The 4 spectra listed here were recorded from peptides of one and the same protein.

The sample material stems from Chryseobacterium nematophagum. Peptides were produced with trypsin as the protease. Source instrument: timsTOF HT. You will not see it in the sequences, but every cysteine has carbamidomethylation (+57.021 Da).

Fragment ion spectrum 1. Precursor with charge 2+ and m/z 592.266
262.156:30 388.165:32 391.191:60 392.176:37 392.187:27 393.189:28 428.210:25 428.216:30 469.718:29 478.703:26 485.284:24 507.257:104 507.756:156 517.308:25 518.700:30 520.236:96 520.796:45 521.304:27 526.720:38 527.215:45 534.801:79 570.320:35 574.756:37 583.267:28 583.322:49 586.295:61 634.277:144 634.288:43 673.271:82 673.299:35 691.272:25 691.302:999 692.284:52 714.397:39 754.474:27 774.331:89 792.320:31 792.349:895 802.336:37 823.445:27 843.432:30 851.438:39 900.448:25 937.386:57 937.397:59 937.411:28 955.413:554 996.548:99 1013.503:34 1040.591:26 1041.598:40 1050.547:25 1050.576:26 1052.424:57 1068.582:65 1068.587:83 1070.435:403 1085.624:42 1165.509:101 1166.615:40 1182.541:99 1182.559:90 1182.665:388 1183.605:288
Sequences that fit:
1) LDYTGNEESR (99%)
Peak assignments:
y2 262.16
y7-NH3(2+) 388.17
y3 391.19
b3 392.18
y4 520.24
y9-H2O(2+) 526.72
y9-NH3(2+) 527.22
precursor-H2O(2+) 583.27
y5 634.28
y6-H2O 673.30
y6 691.30
y7-H2O 774.33
y7 792.35
y8-H2O 937.40
y8 955.41
y9-H2O 1052.42
y9 1070.44

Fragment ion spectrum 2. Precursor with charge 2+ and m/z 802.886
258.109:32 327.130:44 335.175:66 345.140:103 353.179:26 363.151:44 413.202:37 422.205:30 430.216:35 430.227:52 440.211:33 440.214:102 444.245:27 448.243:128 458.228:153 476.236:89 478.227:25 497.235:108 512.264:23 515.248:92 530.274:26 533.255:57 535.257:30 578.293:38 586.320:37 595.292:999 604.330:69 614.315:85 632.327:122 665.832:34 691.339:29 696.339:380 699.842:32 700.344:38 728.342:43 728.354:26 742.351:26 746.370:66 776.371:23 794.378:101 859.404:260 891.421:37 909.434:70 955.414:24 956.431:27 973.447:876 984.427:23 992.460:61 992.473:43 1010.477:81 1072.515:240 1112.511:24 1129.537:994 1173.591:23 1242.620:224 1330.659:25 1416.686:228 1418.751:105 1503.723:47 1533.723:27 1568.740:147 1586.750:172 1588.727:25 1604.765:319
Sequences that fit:
1) TSSSLGVNYTPYMGK (99%)
Peak assignments:
b3-H2O 258.11
y3 335.18
b4-H2O 345.14
b4 363.15
a5 448.24
b5-H2O 458.23
b5 476.24
internal VNYT 478.23
b6-H2O 515.25
b6 533.26
y5 595.29
a7 604.33
b7-H2O 614.32
b7 632.33
y6 696.34
y13-H2O(2+) 699.84
y13-H2O(2+) M+1 700.34
b8-H2O 728.35
b8 746.37
precursor-NH3(2+) 794.38
y7 859.40
b9-H2O 891.42
b9 909.43
y8 973.45
b10-H2O 992.47
b10 1010.48
y9 1072.52
y10-NH3 1112.51
y10 1129.54
y11 1242.62
y13 1416.69
y14 1503.72
precursor 1604.77

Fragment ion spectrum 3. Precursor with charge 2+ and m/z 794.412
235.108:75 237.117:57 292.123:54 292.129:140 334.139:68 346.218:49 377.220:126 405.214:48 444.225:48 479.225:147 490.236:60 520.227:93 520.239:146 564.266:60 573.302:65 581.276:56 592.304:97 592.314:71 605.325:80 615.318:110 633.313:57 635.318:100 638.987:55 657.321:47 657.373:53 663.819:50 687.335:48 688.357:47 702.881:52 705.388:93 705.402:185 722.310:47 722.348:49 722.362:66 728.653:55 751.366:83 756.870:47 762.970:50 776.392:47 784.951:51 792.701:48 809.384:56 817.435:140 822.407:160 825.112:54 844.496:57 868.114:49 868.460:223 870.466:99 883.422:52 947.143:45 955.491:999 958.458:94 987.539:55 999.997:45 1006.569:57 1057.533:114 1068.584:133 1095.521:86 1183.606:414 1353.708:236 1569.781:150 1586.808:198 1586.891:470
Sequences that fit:
1) SFGLDISYLINMSK (99%)
Peak assignments:
b2 235.11
b3 292.13
a4 377.22
b4 405.21
y4 479.23
b5 520.24
y10(2+) 592.30
y5 592.31
b6-H2O 615.32
y6 705.40
y7 868.46
b8 883.42
y8 955.49
y9 1068.58
y10 1183.61
y12 1353.71

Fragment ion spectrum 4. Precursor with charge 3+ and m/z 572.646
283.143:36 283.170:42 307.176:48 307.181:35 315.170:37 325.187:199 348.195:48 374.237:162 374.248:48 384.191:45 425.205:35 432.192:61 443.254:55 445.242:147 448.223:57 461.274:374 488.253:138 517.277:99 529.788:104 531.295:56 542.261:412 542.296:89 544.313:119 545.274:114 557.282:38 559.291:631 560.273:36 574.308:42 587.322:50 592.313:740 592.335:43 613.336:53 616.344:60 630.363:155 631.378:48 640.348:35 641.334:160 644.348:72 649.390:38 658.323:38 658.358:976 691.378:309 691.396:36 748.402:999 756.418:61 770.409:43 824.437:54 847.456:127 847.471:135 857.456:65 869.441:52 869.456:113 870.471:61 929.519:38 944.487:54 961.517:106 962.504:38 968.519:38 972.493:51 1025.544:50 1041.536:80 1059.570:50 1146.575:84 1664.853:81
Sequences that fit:
1) NPIYAVPNVGVMSGIGK (99%)
Peak assignments:
b3-H2O 307.18
b3 325.19
internal IYA 348.20
y4 374.24
internal PIYA 445.24
y5 461.27
b4 488.25
y11(2+) 529.79
a5 531.30
b5-NH3 542.26
internal PIYAV 544.31
b5 559.29
y6-H2O 574.31
y6 592.31
a6 630.36
b6-H2O 640.35
b6-NH3 641.33
b6 658.36
y7 691.38
y8 748.40
y9 847.47
b8 869.46
y10-NH3 944.49
y10 961.52
b9 968.52
b10 1025.54
y11-NH3 1041.54

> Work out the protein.
Type IX secretion system protein PorV domain-containing protein (D1631_08170, A0A3M7LDE2).

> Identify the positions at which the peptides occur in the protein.
TSSSLGVNYTPYMGK (74-88), LDYTGNEESR (224-233), NPIYAVPNVGVMSGIGK (281-297), SFGLDISYLINMSK (348-361).

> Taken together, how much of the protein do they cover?
A total of 56 of 387 residues (14%).